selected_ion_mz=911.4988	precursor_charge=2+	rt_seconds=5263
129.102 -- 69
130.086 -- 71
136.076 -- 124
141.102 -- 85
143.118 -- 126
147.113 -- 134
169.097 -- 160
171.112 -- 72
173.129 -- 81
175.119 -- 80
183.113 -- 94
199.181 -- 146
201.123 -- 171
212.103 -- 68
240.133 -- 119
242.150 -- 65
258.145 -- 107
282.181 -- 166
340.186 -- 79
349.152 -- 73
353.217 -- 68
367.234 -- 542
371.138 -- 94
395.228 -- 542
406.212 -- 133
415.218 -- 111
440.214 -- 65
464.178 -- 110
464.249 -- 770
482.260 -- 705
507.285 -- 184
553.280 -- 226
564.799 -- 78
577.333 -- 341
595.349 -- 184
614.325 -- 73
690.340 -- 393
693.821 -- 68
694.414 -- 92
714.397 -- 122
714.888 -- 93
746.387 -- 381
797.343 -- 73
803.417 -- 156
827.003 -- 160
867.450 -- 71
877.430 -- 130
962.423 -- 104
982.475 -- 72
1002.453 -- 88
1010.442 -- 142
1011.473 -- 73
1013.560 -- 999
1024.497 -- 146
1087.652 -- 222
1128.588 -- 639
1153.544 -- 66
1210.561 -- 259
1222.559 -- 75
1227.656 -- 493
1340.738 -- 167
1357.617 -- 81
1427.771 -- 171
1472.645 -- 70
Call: (-17.03)-QLGLSLVDPLLHFC(+57.02)VK
Reliability: confident
Other possibilities: n/a
Elemental formula: C85H136N20O22S
Mass error: -1.6 ppm
Explained intensity: 67%
Bond coverage: 10 of 15
Observed mass: 1820.983 Da
Order not shown by the fragments: Q1-L4, P9-L10, C14-V15
Peak annotations: 129.102 = y1-H2O, 130.086 = y1-NH3, 143.118 = internal LG-CO, 147.113 = y1, 171.112 = internal LG, 173.129 = internal LS-CO, 183.113 = internal LS-H2O, 201.123 = internal LS, 240.133 = internal GLS-H2O, 258.145 = internal GLS, 367.234 = a4, 395.228 = b4, 406.212 = y3, 415.218 = internal SLVD, 464.249 = b5-H2O, 482.260 = b5, 507.285 = y8++, 553.280 = y4, 564.799 = y9++, 577.333 = b6-H2O, 595.349 = b6, 614.325 = y10++, 690.340 = y5, 694.414 = b7, 803.417 = y6, 1013.560 = y8, 1128.588 = y9, 1227.656 = y10, 1340.738 = y11, 1427.771 = y12

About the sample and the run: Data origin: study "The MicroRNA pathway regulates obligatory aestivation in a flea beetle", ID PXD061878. Taxonomy: Psylliodes chrysocephalus. For digestion, trypsin was used. Acquired on Q Exactive with HCD.